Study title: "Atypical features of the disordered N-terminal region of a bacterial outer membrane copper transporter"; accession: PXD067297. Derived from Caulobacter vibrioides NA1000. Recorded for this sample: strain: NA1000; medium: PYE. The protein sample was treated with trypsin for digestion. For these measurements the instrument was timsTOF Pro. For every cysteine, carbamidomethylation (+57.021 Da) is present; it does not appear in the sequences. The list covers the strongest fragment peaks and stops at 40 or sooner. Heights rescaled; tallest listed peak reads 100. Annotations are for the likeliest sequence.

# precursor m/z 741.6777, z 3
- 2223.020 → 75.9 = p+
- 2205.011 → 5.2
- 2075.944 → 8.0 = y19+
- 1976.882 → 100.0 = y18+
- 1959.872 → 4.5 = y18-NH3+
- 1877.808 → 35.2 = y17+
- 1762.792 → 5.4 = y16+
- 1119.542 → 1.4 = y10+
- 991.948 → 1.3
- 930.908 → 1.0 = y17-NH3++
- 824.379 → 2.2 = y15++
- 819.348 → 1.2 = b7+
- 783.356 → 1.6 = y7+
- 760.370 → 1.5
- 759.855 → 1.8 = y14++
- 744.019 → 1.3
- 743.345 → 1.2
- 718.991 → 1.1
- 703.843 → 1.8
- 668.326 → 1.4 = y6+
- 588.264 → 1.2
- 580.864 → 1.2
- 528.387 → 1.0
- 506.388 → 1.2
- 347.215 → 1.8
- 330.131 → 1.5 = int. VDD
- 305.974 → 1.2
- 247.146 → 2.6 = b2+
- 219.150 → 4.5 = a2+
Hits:
- FVVDDENGDLAHKDESFASK - confident
Modifications: none | Elemental formula: C96H143N25O36 | Monoisotopic mass: 2222.0128 Da | Protein: Beta-barrel assembly machine (BAM) protein BamF (bamF, A0A0H3C6G4) | Measured neutral mass: 2222.011 Da